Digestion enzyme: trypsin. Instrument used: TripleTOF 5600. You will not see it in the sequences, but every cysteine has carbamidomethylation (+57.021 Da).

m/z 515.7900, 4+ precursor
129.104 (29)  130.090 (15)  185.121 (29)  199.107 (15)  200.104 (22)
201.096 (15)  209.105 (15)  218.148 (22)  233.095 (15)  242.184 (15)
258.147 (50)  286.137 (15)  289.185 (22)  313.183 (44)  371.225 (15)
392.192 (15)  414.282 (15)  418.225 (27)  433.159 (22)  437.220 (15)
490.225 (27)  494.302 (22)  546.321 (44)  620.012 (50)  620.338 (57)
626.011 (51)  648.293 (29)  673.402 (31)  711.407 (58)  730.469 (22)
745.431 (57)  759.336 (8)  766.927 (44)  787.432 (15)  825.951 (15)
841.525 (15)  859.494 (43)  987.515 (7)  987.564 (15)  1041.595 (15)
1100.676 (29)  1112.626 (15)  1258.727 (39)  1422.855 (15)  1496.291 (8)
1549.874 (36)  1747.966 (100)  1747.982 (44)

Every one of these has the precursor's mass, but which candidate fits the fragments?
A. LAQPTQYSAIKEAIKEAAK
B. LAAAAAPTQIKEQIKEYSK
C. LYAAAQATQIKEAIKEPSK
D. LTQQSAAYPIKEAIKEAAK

Answer: A (LAQPTQYSAIKEAIKEAAK). In terms of matched b and y ions, the counts are 15 for A, 2 for B, 0 for C and 8 for D.

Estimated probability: 99%
Fragment ions:
218.148  y2
289.185  y3
418.225  y4
546.321  y5
859.494  y8
987.564  y9
494.302  y9²⁺
1100.676  y10
1258.727  y12
711.407  y13²⁺
1549.874  y14
825.951  y15²⁺
1747.966  y16
626.011  y17³⁺
313.183  b3
766.927  y14-NH3²⁺
199.107  int. PT
242.184  int. IK
371.225  int. IKE
490.225  int. PTQY
648.293  int. PTQYSA